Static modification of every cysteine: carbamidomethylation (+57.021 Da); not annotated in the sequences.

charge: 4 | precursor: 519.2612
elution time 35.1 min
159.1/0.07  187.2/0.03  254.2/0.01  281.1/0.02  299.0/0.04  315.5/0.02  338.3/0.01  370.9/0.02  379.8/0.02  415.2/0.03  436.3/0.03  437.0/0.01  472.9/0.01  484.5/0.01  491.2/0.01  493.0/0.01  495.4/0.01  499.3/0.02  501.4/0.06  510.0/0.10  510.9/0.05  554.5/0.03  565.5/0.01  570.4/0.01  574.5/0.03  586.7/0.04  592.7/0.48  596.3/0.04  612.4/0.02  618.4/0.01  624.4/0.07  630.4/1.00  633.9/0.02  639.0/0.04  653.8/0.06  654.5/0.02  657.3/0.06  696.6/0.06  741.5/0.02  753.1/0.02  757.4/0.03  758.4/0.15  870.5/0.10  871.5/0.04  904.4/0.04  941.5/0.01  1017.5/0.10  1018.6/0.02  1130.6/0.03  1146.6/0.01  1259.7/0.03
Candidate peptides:
  DALNRIDEEFIEKYYR [99%]
Precursor mass error: -0.5 ppm | Matched intensity: 70% | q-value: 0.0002 | Order not fixed by the main ion series: R5-I6, E12-K13, Y14-R16
Peak annotations: y14^3 = 630.4, y13^3 = 592.7, y5 = 758.4, y7^2 = 510.0, a2 = 159.1, y10^2 = 696.6, y3 = 501.4, y15^3 = 653.8, y9^2 = 639.0, b2 = 187.2, y8^2 = 574.5, y12^3 = 554.5, y9-17 = 1259.7, y6^2 = 436.3, y8-17 = 1130.6, y5-17 = 741.5, y4-17 = 612.4

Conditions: Cell pellet bead-beaten in RIPA buffer; proteins separated on 3-8% Tris-acetate gel, silver-stained, sliced by size range, reduced, alkylated, trypsin-digested in gel; nanoLC-MS/MS on Orbitrap Fusion Lumos. The protease here was trypsin. Instrument | Orbitrap Fusion Lumos. MS2 resolution: low (0.5 m/z tolerance).